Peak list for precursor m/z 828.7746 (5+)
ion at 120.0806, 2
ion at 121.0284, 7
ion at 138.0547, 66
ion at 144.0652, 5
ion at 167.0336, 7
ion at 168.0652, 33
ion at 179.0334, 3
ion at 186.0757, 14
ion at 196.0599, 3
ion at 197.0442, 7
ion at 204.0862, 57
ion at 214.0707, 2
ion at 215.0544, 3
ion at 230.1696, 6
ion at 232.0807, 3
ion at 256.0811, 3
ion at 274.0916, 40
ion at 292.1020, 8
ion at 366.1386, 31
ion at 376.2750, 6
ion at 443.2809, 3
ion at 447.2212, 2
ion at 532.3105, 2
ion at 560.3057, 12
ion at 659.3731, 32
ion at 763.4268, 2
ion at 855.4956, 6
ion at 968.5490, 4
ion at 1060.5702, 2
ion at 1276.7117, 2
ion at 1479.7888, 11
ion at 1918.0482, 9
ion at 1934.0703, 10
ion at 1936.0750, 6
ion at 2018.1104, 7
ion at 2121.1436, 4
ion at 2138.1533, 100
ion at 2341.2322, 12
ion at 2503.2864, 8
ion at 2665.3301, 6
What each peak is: 376.2750 y1 +K[TMT6plex], 1276.7117 y9, 447.2212 b2 +[TMT6plex]-C[Carbamidomethyl]G, 560.3057 b3 +L, 659.3731 b4 +V, 855.4956 b6 +PV, 532.3105 a3, 138.0547 oxonium HexNAc fragment, 144.0652 oxonium HexNAc fragment, 168.0652 oxonium HexNAc-2H2O, 186.0757 oxonium HexNAc-H2O, 204.0862 oxonium HexNAc, 274.0916 oxonium NeuAc-H2O, 292.1020 oxonium NeuAc, 366.1386 oxonium HexHexNAc, 2138.1533 Y1, 2341.2322 Y2, 2503.2864 Y3, 2665.3301 Y4, 230.1696 whole tag
Top hit: [TMT6plex]-C[Carbamidomethyl]GLVPVLAENYN[Glycan:HexNAc4Hex5NeuAc2]K[TMT6plex] (probable)
Modified residues: a TMT 6/10/11-plex tag on the N-terminus, carbamidomethylation on C1, an N-glycan of composition HexNAc4Hex5NeuAc2 on N12 and a TMT 6/10/11-plex tag on K13 | Elemental formula: C165[13C]8H281N25[15N]2O85S | Calculated mass: 4138.8426 Da | Explained intensity: 82% | Backbone bonds with an ion: 5 of 12 | Neutral mass: 4138.837 Da

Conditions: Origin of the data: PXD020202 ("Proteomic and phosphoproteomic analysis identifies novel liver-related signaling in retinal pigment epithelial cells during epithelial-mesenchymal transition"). The sample was taken from Homo sapiens. Recorded for this sample: strain: hiPSC-derived retinal pigment epithelium (from IMR-90 fibroblast iPSCs); material: cells. The proteins were cleaved with trypsin. Measurements were performed with Q Exactive as the instrument. Fragments with a clear isotope pattern were recalculated as singly charged ions.